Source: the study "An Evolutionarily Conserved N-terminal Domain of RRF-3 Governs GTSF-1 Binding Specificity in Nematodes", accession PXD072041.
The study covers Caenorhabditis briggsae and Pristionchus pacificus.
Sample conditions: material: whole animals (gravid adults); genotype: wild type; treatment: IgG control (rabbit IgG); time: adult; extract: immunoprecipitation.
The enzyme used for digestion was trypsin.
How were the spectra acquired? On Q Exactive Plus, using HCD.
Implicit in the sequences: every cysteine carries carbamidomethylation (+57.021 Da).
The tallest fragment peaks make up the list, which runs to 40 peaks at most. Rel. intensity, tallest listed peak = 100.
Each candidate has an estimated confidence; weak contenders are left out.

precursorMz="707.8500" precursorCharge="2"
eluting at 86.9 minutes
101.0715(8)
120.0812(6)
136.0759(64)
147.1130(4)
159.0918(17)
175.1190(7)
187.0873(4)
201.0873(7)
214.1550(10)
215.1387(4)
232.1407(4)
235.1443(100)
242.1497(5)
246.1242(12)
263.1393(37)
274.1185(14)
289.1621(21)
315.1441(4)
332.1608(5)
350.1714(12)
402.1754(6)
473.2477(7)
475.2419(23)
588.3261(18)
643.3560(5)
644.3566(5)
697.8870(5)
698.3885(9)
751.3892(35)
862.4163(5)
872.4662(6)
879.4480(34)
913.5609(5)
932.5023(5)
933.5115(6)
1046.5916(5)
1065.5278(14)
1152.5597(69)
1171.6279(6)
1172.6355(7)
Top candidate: YVSWQYLWGGR 99%
Formula: C69H91N17O16 | Monoisotopic mass: 1413.6830 Da | Mass error: +1.7 ppm | Share of listed intensity explained: 82% | Bond coverage: 9 of 10 | Species: Pristionchus pacificus | Observed mass: 1413.685 Da | Order not fixed by the main ion series: Y1-V2
Ions assigned:
mz,ion
175.12,y1
232.14,y2
289.16,y3
475.24,y4
588.33,y5
751.39,y6
879.45,y7
1065.53,y8
1152.56,y9
263.14,b2
350.17,b3
862.42,y7-NH3
332.16,b3-H2O
235.14,a2
246.12,int. SW-CO
274.12,int. SW
315.14,int. WQ
402.18,int. SWQ
101.07,imm(Q)
136.08,imm(Y)
159.09,imm(W)